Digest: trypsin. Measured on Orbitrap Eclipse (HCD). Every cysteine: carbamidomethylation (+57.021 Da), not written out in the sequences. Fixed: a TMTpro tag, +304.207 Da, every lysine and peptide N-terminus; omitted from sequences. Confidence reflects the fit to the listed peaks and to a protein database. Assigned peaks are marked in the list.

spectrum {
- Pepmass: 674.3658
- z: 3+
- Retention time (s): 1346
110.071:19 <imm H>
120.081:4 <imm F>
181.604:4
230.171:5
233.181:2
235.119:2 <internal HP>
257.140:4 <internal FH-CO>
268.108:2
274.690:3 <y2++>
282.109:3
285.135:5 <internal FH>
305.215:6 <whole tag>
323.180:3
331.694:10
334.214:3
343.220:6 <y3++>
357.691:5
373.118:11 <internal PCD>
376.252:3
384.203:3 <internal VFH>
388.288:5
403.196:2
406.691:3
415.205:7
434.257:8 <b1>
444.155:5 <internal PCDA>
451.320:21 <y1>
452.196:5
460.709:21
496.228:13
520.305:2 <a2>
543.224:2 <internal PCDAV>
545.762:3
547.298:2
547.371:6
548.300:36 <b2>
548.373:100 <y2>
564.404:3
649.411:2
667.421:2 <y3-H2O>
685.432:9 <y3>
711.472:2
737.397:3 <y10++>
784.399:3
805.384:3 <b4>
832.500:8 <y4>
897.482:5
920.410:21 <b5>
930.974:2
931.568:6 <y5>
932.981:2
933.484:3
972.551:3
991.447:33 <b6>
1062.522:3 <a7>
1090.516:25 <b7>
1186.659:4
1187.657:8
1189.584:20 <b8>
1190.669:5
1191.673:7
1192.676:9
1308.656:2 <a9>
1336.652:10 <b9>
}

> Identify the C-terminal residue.
Lysine, symbol K.

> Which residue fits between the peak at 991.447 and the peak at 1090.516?
Gap of 99.069 observed, consistent with residue mass 99.068 for valine (V).

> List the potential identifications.
ENPCDAVVFHPK (firm)

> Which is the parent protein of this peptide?
Porphobilinogen deaminase (Hmbs, P22907), residues 117 to 128.

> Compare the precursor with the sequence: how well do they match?
Expected m/z 674.3639; deviation +2.9 ppm.

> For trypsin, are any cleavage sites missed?
Missed cleavages: none.

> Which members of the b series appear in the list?
b1, b2, b4, b5, b6, b7, b8 and b9.